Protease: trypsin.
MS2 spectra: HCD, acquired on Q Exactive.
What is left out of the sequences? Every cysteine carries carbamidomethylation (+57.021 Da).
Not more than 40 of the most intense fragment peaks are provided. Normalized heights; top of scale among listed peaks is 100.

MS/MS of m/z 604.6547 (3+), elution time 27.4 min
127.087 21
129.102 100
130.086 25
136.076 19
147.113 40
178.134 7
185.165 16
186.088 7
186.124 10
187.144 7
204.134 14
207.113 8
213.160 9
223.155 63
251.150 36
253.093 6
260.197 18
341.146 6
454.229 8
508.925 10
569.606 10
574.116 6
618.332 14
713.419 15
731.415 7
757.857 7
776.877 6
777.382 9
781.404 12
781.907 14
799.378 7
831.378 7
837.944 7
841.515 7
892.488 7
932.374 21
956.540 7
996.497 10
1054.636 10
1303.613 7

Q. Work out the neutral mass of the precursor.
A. 1810.942 Da = 3 × (m/z − 1.00728).

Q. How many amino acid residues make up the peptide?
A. 15 amino acid residues.

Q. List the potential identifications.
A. HISFSFHDKPENLIK [very strong, 99%]

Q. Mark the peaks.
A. 129.102 y1-H2O, 130.086 y1-NH3, 147.113 y1, 187.144 y3++, 223.155 a2, 251.150 b2, 260.197 y2, 341.146 internal-PEN, 454.229 internal-PENL, 713.419 y6, 776.877 b13++, 777.382 b13++ 13C, 781.404 y13++, 781.907 y13++ 13C, 837.944 y14++, 841.515 y7, 956.540 y8

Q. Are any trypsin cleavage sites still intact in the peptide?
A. No missed sites.